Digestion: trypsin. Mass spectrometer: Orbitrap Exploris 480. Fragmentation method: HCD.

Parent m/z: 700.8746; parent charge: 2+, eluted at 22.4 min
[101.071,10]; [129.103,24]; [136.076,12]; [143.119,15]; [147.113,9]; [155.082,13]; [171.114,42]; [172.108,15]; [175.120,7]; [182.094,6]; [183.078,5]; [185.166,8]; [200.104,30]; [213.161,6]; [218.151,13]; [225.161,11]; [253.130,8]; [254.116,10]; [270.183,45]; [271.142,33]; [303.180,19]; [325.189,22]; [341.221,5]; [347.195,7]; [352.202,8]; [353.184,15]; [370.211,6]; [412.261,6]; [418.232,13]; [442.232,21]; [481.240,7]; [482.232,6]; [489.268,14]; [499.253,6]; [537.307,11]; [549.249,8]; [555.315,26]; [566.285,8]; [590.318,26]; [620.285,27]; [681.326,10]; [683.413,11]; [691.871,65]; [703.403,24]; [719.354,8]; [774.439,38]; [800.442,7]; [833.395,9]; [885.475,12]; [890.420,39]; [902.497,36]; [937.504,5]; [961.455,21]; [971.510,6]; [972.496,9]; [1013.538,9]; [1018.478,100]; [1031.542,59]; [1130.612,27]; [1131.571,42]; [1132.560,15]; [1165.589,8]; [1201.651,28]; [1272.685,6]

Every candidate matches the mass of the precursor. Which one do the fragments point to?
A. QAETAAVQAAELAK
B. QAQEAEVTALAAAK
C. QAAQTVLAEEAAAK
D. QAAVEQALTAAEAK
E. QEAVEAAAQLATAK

Best fit: D
For the b and y ions, the match counts are 5 for A, 5 for B, 8 for C, 18 for D and 3 for E.

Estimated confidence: 99%
Fragment matches:
* 101.071 = a1
* 129.103 = y1-18
* 147.113 = y1
* 172.108 = a2
* 182.094 = b2-18
* 183.078 = b2-17
* 200.104 = b2
* 218.151 = y2
* 253.130 = b3-18
* 254.116 = b3-17
* 271.142 = b3
* 347.195 = y3
* 352.202 = y7(2+)
* 353.184 = b4-17
* 370.211 = b4
* 418.232 = y4
* 442.232 = internal EQAL
* 481.240 = b5-18
* 482.232 = b5-17
* 489.268 = y5
* 499.253 = b5
* 590.318 = y6
* 681.326 = b7-17
* 691.871 = precursor-18(2+)
* 703.403 = y7
* 774.439 = y8
* 885.475 = y9-17
* 902.497 = y9
* 1013.538 = y10-18
* 1031.542 = y10
* 1130.612 = y11
* 1165.589 = b12-18
* 1201.651 = y12
* 1272.685 = y13
Another precursor seems to contribute: VAVLGAGNVAMDGAR [z=2] - b2 171.114, y1 175.120, b3 270.183, y3 303.180, y5 549.249, y6 620.285, y7 719.354, y8 833.395, y9 890.420, y10 961.455, y11 1018.478, y12 1131.571